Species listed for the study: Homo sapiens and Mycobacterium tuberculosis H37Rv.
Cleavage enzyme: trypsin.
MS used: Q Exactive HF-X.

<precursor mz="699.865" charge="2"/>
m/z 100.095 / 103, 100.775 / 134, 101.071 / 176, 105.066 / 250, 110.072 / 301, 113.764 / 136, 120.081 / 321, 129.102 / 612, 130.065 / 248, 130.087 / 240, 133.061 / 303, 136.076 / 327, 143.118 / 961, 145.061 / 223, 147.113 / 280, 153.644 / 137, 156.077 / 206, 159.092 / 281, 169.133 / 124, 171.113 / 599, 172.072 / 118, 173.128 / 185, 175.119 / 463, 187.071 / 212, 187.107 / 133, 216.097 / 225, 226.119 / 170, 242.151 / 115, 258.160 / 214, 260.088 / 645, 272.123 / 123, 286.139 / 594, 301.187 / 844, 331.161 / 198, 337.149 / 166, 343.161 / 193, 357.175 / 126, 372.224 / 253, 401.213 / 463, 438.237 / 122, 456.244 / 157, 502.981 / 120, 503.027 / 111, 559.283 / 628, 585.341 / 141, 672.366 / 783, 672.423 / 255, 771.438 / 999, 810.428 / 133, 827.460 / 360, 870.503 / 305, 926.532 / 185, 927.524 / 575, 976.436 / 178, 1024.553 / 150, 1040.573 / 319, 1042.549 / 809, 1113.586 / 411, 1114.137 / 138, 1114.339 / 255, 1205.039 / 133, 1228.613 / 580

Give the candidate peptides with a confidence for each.
AVDAN[+0.9840]GVVLGTPER
How sure: 0.99

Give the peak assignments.
- 771.438: y7+
- 143.118: a2+
- 1042.549: y10+
- 672.366: y6+
- 559.283: y5+
- 171.113: b2+
- 286.139: b3+
- 1228.613: y12+
- 927.524: y9+
- 175.119: y1+
- 401.213: y3+
- 1113.586: y11+
- 870.503: y8+
- 187.071: internal DA
- 343.161: internal AN[+0.9840]GV
- 357.175: b4+
- 272.123: internal N[+0.9840]GV

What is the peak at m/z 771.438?
The signal at m/z 771.438 is annotated y7+: the last 7 residues (VLGTPER), charge 1+.

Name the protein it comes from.
2-C-methyl-D-erythritol 4-phosphate cytidylyltransferase (ispD, P9WKG9, Mycobacterium tuberculosis), residues 144 to 157.